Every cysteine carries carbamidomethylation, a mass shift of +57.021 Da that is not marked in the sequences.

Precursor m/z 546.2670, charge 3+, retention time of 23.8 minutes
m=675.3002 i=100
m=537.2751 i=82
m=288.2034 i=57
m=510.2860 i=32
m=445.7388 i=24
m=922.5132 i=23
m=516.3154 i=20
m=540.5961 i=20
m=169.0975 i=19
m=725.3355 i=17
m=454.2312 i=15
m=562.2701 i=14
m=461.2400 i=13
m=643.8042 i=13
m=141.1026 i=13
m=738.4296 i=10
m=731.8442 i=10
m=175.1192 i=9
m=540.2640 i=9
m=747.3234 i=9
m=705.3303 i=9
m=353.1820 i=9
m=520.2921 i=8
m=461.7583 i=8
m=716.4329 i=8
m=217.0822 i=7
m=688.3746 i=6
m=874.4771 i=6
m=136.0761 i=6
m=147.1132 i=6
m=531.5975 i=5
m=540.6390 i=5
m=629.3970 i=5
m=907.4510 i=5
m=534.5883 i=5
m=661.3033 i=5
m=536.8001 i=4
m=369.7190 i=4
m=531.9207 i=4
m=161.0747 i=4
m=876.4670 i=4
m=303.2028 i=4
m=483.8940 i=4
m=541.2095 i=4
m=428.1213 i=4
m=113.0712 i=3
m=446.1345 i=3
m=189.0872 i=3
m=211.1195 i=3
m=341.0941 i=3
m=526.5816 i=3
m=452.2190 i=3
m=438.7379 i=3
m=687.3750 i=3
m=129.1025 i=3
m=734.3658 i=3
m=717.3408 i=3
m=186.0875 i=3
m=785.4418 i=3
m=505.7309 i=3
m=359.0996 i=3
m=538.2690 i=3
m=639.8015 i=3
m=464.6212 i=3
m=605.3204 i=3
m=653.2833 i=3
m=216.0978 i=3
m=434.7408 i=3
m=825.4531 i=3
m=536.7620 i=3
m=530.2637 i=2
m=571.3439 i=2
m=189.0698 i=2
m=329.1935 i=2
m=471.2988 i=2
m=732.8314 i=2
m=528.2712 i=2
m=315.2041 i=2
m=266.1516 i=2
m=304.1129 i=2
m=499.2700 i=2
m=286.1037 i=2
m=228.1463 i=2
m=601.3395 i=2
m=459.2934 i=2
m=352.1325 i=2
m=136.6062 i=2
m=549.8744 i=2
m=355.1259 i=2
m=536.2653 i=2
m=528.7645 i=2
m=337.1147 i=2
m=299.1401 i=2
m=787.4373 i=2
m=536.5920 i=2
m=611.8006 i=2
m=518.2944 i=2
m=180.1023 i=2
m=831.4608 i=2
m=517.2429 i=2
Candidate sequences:
1. ARMSWDRESTEIR [99%]
PTMs: none; Formula: C67H109N23O23S; Precursor error: +0.3 ppm
Ions assigned:
| m/z | ion |
|---|---|
| 175.1192 | y1 +R |
| 288.2034 | y2 +I |
| 518.2944 | y4 +TE |
| 605.3204 | y5 +S |
| 734.3658 | y6 +E |
| 445.7388 | y7++ +R |
| 639.8015 | y10++ +SWD |
| 705.3303 | y11++ +M |
| 228.1463 | b2 +AR |
| 747.3234 | b6 |
| 452.2190 | b7++ +R |
| 675.3002 | b11++ |
| 731.8442 | b12++ +I |
| 717.3408 | y6-NH3 |
| 211.1195 | b2-NH3 |
| 540.2640 | precursor-H2O+++ |
| 540.5961 | precursor-NH3+++ |

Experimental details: Sample details: run type: standard. Fragmentation used: HCD. No biological sample was used; the peptides were synthesised.